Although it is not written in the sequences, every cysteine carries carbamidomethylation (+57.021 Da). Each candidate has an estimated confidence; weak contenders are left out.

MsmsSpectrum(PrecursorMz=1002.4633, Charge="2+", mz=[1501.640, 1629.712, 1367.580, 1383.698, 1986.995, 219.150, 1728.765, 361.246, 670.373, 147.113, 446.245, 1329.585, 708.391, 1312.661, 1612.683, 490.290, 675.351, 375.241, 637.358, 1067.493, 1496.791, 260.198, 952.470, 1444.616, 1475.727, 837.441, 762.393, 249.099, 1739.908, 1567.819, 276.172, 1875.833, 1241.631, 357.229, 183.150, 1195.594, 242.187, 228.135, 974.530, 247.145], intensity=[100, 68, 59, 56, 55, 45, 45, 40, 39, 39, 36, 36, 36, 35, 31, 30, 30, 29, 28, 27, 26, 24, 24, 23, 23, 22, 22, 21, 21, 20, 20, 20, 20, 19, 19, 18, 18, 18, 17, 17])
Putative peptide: FVQGDFDDDEAFETLKK (0.85)
Modified residues: none
Calculated monoisotopic mass: 2002.9160 Da
Precursor mass error: -2.0 ppm
Intensity explained: 17%
Bond coverage: 4 of 16
Protein: Glucose-6-phosphate 1-dehydrogenase (zwf, A0ABY3ZA83)
Residues: 100-116
Observed mass: 2002.912 Da
Order not fixed by the main ion series: F1-V2, G4-D7, D8-K16
Peak assignments:
  147.113 y1
  1195.594 y10
  1629.712 y14
  247.145 b2
  1612.683 y14-NH3
  219.150 a2

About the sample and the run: organism=Streptomyces rimosus subsp. rimosus. Sample details: material: cells. The proteins were cleaved with trypsin. Instrument used: Q Exactive HF. Note that fragments of known charge are reported as if singly charged.